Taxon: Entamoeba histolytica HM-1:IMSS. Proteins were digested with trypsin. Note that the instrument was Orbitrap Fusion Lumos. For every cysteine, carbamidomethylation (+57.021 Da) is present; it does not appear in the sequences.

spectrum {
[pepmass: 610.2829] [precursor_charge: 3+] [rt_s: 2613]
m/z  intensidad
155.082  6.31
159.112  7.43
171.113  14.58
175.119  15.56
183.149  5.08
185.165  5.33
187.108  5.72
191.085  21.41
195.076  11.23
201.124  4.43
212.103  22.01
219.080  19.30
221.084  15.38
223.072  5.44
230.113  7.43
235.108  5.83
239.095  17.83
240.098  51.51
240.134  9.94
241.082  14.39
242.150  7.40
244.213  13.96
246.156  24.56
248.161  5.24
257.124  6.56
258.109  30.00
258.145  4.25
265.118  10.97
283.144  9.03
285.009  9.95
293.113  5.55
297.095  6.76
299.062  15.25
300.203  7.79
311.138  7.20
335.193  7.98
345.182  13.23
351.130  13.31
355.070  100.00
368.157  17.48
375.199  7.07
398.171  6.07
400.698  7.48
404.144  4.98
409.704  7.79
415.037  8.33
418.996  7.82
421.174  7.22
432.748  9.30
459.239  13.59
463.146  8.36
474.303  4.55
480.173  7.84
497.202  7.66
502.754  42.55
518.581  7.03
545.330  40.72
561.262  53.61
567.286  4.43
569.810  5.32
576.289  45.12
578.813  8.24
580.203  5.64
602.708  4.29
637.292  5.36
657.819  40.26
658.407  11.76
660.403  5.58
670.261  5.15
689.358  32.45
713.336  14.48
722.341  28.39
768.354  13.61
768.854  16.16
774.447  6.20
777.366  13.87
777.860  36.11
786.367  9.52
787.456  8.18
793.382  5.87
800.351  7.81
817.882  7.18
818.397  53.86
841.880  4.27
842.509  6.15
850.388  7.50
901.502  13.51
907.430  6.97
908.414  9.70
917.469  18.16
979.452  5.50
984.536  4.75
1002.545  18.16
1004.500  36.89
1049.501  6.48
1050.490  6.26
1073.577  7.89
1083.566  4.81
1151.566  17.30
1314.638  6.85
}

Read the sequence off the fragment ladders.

For precursor m/z 610.2829 and charge 3+: neutral mass 1827.827 Da.

Take water plus a proton (19.018) as the start and read the y series from the C-terminus:
y1 175.119: +156.101 = R
y2 246.156: +71.037 = A
y3 375.199: +129.043 = E
y 561.262: +186.063 = tentatively W, or A + D, or E + G, order unknown
y 689.358: +128.096 = K
y 818.397: +129.039 = E
y 917.469: +99.072 = V
y 1004.500: +87.031 = S
y 1151.566: +147.066 = F
y 1314.638: +163.072 = Y
Delta (MH+ - last y): 514.20 = an unread stretch

What the steps support is [514.20 Da]YFSVEK[186.063 Da]EAR; they leave the rest open.

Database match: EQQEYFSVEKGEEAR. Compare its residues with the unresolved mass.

EQQE weighs 514.202, for the gap of 514.20.
GE weighs 186.064, for the gap of 186.063.
Total: 1827.828 Da calculated, 1827.827 Da from the precursor.

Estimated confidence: very strong
Fragment ions: 175.119 [y1]; 246.156 [y2]; 375.199 [y3]; 561.262 [y5]; 689.358 [y6]; 345.182 [y6^2]; 818.397 [y7]; 409.704 [y7^2]; 917.469 [y8]; 459.239 [y8^2]; 1004.500 [y9]; 502.754 [y9^2]; 1151.566 [y10]; 576.289 [y10^2]; 1314.638 [y11]; 657.819 [y11^2]; 722.341 [y12^2]; 786.367 [y13^2]; 258.109 [b2]; 400.698 [y7-18^2]; 567.286 [y10-18^2]; 713.336 [y12-18^2]; 777.366 [y13-18^2]; 777.860 [y13-17^2]; 841.880 [y14-17^2]; 240.098 [b2-18]; 241.082 [b2-17]; 368.157 [b3-18]; 497.202 [b4-18]; 230.113 [a2]; 159.112 [internal SV-28]; 187.108 [internal SV]; 235.108 [internal FS]; 240.134 [internal EK-18]; 257.124 [internal QQ]; 258.145 [internal EK]; 265.118 [internal EY-28]; 283.144 [internal YF-28]; 293.113 [internal EY]; 311.138 [internal YF]; 398.171 [internal YFS]; 421.174 [internal QEY]